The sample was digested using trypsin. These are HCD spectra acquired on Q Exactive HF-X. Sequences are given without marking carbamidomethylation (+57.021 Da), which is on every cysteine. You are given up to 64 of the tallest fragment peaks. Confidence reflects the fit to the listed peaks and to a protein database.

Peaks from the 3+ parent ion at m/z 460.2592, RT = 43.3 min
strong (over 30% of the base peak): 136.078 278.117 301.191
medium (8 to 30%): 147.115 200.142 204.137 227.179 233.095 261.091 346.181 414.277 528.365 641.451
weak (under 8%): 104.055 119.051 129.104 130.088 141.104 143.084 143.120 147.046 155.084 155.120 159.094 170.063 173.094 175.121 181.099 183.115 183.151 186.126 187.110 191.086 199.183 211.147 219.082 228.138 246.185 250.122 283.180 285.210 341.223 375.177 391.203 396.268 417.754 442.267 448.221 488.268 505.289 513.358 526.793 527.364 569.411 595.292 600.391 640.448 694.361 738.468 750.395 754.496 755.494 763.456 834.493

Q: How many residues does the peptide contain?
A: It contains 12 residues.

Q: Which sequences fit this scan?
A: NIVSMAYSPLKR (probable)

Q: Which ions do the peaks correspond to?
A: 104.06 is imm(M), 136.08 is imm(Y), 175.12 is y1, 200.14 is a2, 228.14 is b2, 285.21 is y2-H2O, 417.75 is y7(2+), 513.36 is y4, 526.79 is y9(2+), 600.39 is y5, 763.46 is y6, 834.49 is y7
Looks chimeric with: YNIIIPGK [z=2] - 147.12 is y1, 204.14 is y2, 278.12 is b2, 301.19 is y3, 391.20 is b3, 414.28 is y4, 527.36 is y5, 640.45 is y6, 754.50 is y7